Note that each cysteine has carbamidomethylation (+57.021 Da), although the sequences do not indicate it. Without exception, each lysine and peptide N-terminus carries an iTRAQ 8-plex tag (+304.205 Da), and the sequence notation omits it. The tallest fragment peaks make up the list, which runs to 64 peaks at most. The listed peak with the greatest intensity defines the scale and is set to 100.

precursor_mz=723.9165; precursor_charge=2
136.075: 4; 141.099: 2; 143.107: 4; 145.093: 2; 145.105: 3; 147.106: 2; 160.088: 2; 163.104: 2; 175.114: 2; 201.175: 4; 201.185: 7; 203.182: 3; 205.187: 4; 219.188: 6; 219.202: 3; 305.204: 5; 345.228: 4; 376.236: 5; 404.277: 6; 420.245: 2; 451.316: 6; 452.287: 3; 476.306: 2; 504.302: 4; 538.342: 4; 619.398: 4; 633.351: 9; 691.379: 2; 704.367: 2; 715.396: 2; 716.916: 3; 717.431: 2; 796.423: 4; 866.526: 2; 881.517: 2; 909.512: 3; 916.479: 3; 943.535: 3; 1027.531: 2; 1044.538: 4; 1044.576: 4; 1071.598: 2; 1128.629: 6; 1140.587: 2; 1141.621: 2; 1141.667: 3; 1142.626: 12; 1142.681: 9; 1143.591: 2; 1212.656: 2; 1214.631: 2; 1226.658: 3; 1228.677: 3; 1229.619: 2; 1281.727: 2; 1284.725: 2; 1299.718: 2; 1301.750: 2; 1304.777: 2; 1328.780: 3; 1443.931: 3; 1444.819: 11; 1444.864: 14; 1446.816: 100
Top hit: AQEYLSK - 0.90
Mods: only the fixed ones
Molecular formula: C51[13C]14H107N15[15N]2O19
Theoretical neutral mass: 1445.8340 Da
Intensity explained: 12%
Bond coverage: 6 of 6
Fragment ions: {"136.08": "immonium Y", "451.32": "y1", "476.31": "a2", "504.30": "b2", "538.34": "y2", "633.35": "b3", "796.42": "b4", "909.51": "b5", "943.54": "y5", "1071.60": "y6"}

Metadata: The material is from Arachis hypogaea. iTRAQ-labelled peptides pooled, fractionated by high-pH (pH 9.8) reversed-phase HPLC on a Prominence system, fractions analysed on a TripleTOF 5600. Recorded for this sample: run type: fraction series; material: shell; extract: high-pH reversed-phase peptide fraction; itraq channels: mixed treatment conditions. Protein digestion was performed with trypsin. Data were collected on TripleTOF 5600.